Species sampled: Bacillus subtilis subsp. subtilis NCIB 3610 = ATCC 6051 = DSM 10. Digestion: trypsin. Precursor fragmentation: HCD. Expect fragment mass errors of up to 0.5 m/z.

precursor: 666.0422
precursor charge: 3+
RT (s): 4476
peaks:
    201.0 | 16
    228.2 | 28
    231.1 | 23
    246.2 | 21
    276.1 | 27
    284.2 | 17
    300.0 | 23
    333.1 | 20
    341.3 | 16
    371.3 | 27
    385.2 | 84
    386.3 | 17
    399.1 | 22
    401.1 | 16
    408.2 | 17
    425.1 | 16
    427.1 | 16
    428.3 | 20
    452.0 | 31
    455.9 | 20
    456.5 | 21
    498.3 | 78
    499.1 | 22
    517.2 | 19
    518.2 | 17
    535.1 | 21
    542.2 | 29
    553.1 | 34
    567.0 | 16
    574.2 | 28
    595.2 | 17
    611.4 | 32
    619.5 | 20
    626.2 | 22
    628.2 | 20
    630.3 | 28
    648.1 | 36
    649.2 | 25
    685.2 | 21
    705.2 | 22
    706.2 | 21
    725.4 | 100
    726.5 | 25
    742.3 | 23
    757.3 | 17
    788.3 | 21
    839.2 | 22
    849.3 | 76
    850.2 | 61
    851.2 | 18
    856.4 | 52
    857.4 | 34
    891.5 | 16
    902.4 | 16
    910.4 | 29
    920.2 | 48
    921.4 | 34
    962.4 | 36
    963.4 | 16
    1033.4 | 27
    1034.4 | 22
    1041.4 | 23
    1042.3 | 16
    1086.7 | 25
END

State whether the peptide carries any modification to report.
No.

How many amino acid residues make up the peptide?
19 residues.

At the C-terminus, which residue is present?
Arginine [R].

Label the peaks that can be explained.
385.2 -> y3, 386.3 -> y3 13C, 455.9 -> b10++, 498.3 -> y4, 499.1 -> y4 13C, 611.4 -> y5, 725.4 -> y6, 726.5 -> y6 13C, 742.3 -> b8, 856.4 -> y7, 857.4 -> y7 13C, 910.4 -> b10, 1086.7 -> y9

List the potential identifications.
IGSASLNVPAMVMNLLPLR
Estimated probability: 0.99
Alternatives: none

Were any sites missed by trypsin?
No missed cleavages.

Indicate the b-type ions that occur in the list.
b8 and b10.